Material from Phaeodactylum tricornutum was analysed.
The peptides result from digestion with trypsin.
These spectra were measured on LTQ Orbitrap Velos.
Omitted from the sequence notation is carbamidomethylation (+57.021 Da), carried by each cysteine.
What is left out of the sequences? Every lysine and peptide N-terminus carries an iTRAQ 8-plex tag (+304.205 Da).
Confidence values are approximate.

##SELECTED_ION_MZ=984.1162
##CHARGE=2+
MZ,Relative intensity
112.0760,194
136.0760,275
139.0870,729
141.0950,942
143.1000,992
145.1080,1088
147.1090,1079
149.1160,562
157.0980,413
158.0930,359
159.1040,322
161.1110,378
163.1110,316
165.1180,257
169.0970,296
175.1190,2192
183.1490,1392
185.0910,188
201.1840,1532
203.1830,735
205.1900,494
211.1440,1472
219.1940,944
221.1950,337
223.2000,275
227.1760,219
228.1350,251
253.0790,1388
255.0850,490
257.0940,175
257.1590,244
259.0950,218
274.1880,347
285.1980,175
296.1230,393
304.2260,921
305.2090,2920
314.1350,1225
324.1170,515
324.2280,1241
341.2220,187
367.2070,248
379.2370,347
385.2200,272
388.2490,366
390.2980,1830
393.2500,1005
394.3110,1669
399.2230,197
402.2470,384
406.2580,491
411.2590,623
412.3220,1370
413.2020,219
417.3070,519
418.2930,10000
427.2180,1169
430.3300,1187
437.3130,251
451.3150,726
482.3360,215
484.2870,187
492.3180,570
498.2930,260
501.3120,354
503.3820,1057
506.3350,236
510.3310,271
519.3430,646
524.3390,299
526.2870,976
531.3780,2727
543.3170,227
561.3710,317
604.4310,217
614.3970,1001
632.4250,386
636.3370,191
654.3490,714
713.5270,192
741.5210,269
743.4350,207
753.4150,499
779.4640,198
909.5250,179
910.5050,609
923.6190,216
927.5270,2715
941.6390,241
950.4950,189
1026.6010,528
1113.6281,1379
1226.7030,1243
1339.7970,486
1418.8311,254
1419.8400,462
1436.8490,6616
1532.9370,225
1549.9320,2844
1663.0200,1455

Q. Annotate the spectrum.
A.
157.0980 → int. PS-CO
158.0930 → y1-NH3+
175.1190 → y1+
183.1490 → int. LP-CO
185.0910 → int. PS
211.1440 → int. LP
227.1760 → int. IL
228.1350 → int. VQ
257.1590 → y2-NH3+
274.1880 → y2+
296.1230 → int. PSE-H2O
314.1350 → int. PSE
324.2280 → int. LPI
385.2200 → y3-NH3+
390.2980 → a1+
402.2470 → y3+
411.2590 → int. PILS
413.2020 → int. VPSE
418.2930 → b1+
427.2180 → int. PSEI
437.3130 → int. LPIL
484.2870 → y4-NH3+
501.3120 → y4+
503.3820 → a2+
510.3310 → int. PILSV
526.2870 → int. PSEIV
531.3780 → b2+
614.3970 → y5+
654.3490 → int. PSEIVQ
713.5270 → a4+
741.5210 → b4+
743.4350 → y6+
909.5250 → y8-H2O+
910.5050 → y8-NH3+
923.6190 → b6-H2O+
927.5270 → y8+
941.6390 → b6+
1026.6010 → y9+
1113.6281 → y10+
1226.7030 → y11+
1339.7970 → y12+
1418.8311 → y13-H2O+
1419.8400 → y13-NH3+
1436.8490 → y13+
1549.9320 → y14+

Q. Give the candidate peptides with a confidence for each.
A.
1) ILPILSVPSEIVQVR 99%